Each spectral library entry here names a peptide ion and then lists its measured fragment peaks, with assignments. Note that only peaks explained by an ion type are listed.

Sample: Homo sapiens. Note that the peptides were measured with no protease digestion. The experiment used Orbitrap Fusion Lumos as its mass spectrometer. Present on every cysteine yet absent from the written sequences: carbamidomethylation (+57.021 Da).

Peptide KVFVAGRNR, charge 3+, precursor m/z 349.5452
918.524=100.00 "y8"
819.462=97.11 "y7"
556.294=29.04 "y5-NH3"
672.387=26.29 "y6"
219.149=21.16 "VF-CO internal"
120.081=20.25 "imm. F"
655.359=17.11 "y6-NH3"
247.143=12.04 "VF internal"
573.321=7.36 "y5"
485.256=6.86 "y4-NH3"
802.430=6.28 "y7-NH3"
287.164=5.41 "y5++"
175.118=4.40 "y1"
401.721=2.99 "y7-NH3++"
343.868=2.43 "parent-NH3+++"
289.161=2.32 "y2"
375.236=2.11 "b3"
112.087=1.96 "imm. R-NH3"
101.107=1.69 "a1"
211.143=1.56 "b2-NH3"
228.170=1.42 "b2"
Posterior probability: 99%

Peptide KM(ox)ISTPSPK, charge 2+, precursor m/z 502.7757
1004.541=100.00 "parent"
729.414=11.26 "y7"
876.448=9.54 "y8"
244.165=8.34 "y2"
129.102=7.58 "y1-H2O"
812.447=6.63 "y8-CH4SO"
493.772=4.86 "parent-H2O++"
761.386=4.63 "b7"
428.249=2.75 "y4"
616.331=2.61 "y6"
226.154=2.06 "y2-H2O"
147.112=1.74 "y1"
Posterior probability: 99%